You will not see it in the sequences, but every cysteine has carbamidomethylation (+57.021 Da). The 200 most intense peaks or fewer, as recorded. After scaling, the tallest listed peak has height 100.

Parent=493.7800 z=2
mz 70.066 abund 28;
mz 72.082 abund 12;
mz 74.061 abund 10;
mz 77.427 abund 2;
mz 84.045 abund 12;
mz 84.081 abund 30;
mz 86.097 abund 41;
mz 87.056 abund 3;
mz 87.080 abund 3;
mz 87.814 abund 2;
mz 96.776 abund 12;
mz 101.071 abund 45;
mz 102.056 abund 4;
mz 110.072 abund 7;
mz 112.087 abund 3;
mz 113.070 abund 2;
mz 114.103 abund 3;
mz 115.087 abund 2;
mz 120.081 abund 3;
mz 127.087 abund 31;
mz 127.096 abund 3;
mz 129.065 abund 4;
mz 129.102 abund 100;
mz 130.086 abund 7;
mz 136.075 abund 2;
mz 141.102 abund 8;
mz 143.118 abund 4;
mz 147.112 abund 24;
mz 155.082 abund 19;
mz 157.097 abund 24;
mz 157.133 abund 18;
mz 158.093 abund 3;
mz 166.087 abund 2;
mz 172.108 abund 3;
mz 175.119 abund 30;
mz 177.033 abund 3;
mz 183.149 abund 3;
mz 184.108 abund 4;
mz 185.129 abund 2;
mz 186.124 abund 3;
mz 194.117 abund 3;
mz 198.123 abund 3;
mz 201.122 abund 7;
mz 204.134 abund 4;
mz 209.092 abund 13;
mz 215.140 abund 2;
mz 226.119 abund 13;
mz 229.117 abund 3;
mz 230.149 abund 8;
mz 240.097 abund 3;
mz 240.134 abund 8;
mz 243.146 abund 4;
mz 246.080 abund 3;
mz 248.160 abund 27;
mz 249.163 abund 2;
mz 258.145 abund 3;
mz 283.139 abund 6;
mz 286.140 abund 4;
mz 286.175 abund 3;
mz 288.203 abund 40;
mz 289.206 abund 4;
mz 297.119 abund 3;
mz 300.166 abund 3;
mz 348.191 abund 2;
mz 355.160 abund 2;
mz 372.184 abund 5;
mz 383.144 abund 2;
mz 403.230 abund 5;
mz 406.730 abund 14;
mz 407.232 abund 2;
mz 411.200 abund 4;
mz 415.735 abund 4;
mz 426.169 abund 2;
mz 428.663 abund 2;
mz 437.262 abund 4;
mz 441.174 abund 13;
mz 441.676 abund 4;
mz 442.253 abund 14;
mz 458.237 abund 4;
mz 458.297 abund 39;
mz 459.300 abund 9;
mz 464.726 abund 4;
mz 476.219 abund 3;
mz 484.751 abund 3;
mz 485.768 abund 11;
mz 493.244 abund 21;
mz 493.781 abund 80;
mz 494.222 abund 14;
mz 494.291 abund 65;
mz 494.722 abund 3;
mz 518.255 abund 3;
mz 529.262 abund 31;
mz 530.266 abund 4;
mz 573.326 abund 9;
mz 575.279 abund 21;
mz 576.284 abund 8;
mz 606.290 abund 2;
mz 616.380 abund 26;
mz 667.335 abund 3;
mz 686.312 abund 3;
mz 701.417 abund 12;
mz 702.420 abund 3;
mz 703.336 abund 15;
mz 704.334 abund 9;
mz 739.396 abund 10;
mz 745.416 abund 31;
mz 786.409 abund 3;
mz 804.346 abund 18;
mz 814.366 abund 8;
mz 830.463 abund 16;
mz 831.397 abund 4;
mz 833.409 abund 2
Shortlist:
#1 GVEKDPITK	confident
Calculated monoisotopic mass: 985.5444 Da; Error: +1.0 ppm; Explained intensity: 45%; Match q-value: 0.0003; Observed mass: 985.545 Da; Stretches of unproven order: G1-V2, P6-I7
Annotated peaks: 70.066 [imm P], 72.082 [imm V], 74.061 [imm T], 84.045 [imm E-H2O], 84.081 [imm K-NH3], 86.097 [imm L/I], 102.056 [imm E], 129.102 [a2], 130.086 [y1-NH3], 147.112 [y1], 157.097 [b2], 230.149 [y2-H2O], 248.160 [y2], 249.163 [y2 13C], 258.145 [a3], 286.140 [b3], 406.730 [y7-H2O²⁺], 407.232 [y7-H2O²⁺ 13C], 415.735 [y7²⁺], 458.297 [y4], 459.300 [y4 13C], 493.781 [p²⁺], 529.262 [b5], 530.266 [b5 13C], 573.326 [y5], 701.417 [y6], 702.420 [y6 13C], 739.396 [b7], 830.463 [y7]

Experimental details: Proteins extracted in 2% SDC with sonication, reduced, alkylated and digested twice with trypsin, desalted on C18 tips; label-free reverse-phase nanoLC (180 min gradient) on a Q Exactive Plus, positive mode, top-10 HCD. Experimental condition: organism: Synechococcus; treatment: cyanophage infection. The enzyme used for digestion was trypsin. Precursors were fragmented using HCD.